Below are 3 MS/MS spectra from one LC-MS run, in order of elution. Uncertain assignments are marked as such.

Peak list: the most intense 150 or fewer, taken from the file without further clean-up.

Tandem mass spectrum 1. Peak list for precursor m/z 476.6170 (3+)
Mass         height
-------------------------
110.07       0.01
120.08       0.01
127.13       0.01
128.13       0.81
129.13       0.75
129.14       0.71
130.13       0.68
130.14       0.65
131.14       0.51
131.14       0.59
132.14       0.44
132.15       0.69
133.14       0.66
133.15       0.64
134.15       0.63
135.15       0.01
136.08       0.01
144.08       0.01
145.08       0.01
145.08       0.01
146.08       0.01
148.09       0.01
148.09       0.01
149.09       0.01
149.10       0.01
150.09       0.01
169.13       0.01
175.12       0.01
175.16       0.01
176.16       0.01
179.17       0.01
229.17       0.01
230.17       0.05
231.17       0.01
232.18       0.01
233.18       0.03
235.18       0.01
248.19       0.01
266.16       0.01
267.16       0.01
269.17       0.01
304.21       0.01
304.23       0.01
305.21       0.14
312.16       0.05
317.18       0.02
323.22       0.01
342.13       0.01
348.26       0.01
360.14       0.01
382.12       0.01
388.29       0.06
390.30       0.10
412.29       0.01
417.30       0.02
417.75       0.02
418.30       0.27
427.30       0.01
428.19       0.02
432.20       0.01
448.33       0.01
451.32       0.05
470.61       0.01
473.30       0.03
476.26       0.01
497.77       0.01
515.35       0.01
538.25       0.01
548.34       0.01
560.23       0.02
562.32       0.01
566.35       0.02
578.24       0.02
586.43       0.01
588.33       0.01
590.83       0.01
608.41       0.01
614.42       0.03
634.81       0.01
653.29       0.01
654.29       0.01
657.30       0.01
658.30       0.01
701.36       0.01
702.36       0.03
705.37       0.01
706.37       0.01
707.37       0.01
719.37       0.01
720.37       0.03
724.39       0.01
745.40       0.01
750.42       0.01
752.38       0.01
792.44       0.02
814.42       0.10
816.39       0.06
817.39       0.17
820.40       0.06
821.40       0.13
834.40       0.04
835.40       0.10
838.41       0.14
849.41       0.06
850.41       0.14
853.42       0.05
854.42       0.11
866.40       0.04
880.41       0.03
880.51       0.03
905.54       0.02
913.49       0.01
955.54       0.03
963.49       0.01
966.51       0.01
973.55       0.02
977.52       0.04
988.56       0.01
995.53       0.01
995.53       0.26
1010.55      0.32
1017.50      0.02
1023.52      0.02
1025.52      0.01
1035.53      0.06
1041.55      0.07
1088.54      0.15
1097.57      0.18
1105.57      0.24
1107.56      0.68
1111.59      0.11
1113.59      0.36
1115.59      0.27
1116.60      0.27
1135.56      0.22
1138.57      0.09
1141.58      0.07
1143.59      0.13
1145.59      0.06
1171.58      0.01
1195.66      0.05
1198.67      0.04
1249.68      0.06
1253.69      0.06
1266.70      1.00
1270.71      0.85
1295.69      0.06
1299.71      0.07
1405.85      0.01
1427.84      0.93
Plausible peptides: {"[+304.2071]-IPVPEDK[+304.2071], carrying a sodium ion in place of a proton (+21.982 Da) at an undetermined site": 0.25}
Precursor neutral mass: 1426.829 Da
Peak labels:
451.32,y(1)
566.35,y(2)
814.42,y(4)
913.49,y(5)
1010.55,y(6)
418.30,b(1)
515.35,b(2)
614.42,b(3)
977.52,b(6)
548.34,y(2)-H2O
390.30,a(1)
586.43,a(3)
470.61,precursor-H2O+++
1427.84,precursor
305.21,whole tag
127.13,reporter
128.13,reporter
129.13,reporter
129.14,reporter
130.13,reporter
130.14,reporter
131.14,reporter
131.14,reporter
132.14,reporter
132.15,reporter
133.14,reporter
133.15,reporter
134.15,reporter
135.15,reporter

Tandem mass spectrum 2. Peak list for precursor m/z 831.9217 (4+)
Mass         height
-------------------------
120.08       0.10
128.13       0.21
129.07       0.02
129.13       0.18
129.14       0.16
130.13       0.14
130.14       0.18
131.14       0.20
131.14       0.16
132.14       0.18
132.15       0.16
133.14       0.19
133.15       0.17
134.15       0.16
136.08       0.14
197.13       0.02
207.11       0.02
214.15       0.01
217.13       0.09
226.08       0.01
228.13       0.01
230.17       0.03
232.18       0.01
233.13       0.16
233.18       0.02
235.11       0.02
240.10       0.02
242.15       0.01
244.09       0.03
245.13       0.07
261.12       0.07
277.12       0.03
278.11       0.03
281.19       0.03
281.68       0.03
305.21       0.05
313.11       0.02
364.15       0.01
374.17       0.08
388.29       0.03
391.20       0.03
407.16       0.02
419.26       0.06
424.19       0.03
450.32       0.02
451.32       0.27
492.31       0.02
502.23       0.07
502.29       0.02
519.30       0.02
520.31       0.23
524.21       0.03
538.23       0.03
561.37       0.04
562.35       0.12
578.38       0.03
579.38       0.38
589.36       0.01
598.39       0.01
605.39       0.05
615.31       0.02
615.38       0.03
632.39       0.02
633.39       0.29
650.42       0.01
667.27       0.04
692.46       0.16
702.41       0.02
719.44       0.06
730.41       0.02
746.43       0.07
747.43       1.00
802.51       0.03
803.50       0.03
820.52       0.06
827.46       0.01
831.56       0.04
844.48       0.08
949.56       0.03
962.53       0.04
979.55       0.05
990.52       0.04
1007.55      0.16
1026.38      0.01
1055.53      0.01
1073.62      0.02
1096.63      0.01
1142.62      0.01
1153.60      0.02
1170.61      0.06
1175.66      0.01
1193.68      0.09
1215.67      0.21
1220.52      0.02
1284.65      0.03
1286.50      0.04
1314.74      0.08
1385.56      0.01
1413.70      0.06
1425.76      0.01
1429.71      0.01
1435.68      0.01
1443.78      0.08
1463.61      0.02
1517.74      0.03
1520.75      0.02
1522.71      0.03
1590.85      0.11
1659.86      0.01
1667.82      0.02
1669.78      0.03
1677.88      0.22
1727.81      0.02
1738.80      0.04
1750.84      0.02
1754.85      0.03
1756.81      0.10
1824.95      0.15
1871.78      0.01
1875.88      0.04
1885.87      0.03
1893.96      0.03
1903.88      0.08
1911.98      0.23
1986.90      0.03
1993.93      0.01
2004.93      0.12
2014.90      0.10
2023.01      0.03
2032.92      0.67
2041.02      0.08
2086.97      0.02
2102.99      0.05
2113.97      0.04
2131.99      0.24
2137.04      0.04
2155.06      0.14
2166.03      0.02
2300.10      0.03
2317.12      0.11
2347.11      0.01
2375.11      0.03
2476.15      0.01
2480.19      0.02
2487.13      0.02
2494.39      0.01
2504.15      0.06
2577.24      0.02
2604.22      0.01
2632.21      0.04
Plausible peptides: {"[+304.2071]-NTLNPYYNESFSFEVPFEQIQK[+304.2071] + a sodium ion in place of a proton (+21.982 Da) (site open)": 0.90}
Precursor neutral mass: 3323.658 Da
Peak labels:
451.32,y(1)
579.38,y(2)
692.46,y(3)
820.52,y(4)
949.56,y(5)
1096.63,y(6)
1193.68,y(7)
1443.78,y(9)
1590.85,y(10)
1677.88,y(11)
1824.95,y(12)
1911.98,y(13)
2041.02,y(14)
2155.06,y(15)
419.26,b(1)
520.31,b(2)
633.39,b(3)
747.43,b(4)
844.48,b(5)
1007.55,b(6)
1170.61,b(7)
1284.65,b(8)
1413.70,b(9)
2032.92,b(14)
2131.99,b(15)
561.37,y(2)-H2O
562.35,y(2)-NH3
281.68,y(2)-NH3++
802.51,y(4)-H2O
803.50,y(4)-NH3
1425.76,y(9)-H2O
1659.86,y(11)-H2O
1893.96,y(13)-H2O
2023.01,y(14)-H2O
2137.04,y(15)-H2O
2300.10,y(16)-H2O
502.29,b(2)-H2O
615.38,b(3)-H2O
730.41,b(4)-NH3
827.46,b(5)-NH3
990.52,b(6)-NH3
1153.60,b(7)-NH3
2014.90,b(14)-H2O
2113.97,b(15)-H2O
2487.13,b(18)-H2O
492.31,a(2)
605.39,a(3)
719.44,a(4)
979.55,a(6)
1142.62,a(7)
2004.93,a(14)
197.13,internal-VP
207.11,internal-SF-CO
214.15,internal-QI-CO
217.13,internal-PF-CO
226.08,internal-NE-H2O
228.13,internal-LN
233.13,internal-PY-CO
235.11,internal-SF
242.15,internal-QI
244.09,internal-NE
245.13,internal-PF
261.12,internal-PY
277.12,internal-FE
278.11,internal-YN
364.15,internal-ESF
374.17,internal-PFE
407.16,internal-YNE
424.19,internal-PYY
502.23,internal-PFEQ
538.23,internal-NPYY
615.31,internal-PFEQI
667.27,internal-PYYNE
120.08,immonium F
136.08,immonium Y
305.21,whole tag
128.13,reporter
129.13,reporter
129.14,reporter
130.13,reporter
130.14,reporter
131.14,reporter
131.14,reporter
132.14,reporter
132.15,reporter
133.14,reporter
133.15,reporter
134.15,reporter

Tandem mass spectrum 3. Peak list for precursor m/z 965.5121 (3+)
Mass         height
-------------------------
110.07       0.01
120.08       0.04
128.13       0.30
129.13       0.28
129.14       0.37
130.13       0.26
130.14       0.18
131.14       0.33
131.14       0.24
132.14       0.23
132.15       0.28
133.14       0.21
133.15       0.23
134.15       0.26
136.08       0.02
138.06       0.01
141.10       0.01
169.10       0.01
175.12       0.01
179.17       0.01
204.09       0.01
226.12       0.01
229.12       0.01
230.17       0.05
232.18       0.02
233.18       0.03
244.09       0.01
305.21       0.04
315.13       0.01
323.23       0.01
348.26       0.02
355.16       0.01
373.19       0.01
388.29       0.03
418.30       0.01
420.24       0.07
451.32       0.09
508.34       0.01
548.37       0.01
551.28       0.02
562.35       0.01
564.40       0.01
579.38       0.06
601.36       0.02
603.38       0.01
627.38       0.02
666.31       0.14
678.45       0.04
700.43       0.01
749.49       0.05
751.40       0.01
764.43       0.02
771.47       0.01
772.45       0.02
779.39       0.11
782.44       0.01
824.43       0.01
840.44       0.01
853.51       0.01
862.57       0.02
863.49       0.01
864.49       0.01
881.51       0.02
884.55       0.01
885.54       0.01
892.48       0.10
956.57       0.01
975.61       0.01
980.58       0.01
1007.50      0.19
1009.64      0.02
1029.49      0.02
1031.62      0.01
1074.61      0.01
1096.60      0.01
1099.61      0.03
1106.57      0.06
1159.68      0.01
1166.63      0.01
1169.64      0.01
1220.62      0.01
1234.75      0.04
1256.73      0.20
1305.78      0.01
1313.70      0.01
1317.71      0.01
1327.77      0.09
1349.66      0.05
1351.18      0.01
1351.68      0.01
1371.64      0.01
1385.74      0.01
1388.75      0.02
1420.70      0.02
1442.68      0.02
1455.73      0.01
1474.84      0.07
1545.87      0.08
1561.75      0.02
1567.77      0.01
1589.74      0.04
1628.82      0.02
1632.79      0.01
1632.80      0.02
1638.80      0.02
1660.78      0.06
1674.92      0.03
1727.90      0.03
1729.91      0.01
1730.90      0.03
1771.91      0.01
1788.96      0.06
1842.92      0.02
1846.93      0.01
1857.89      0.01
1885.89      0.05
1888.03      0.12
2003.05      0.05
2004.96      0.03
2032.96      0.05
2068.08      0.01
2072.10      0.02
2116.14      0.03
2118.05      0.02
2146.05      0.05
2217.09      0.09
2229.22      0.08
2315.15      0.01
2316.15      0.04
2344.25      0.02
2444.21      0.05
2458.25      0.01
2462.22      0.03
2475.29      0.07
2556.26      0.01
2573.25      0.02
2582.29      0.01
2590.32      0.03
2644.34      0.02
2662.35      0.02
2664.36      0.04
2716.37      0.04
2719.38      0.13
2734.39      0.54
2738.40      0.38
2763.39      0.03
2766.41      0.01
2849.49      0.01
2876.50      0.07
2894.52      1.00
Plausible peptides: unknown
Precursor neutral mass: 2893.514 Da

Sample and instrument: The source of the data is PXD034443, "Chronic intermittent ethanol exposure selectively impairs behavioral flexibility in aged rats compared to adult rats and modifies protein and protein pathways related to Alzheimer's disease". Taxonomy: Rattus norvegicus. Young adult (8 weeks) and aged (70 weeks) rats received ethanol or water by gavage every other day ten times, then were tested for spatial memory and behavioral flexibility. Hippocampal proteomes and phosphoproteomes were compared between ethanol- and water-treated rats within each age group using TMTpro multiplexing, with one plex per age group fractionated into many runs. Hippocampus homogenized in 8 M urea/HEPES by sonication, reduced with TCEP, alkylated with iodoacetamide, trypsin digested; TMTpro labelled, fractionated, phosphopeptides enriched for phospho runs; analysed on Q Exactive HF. Digest: trypsin. Instrument for these spectra: Q Exactive HF.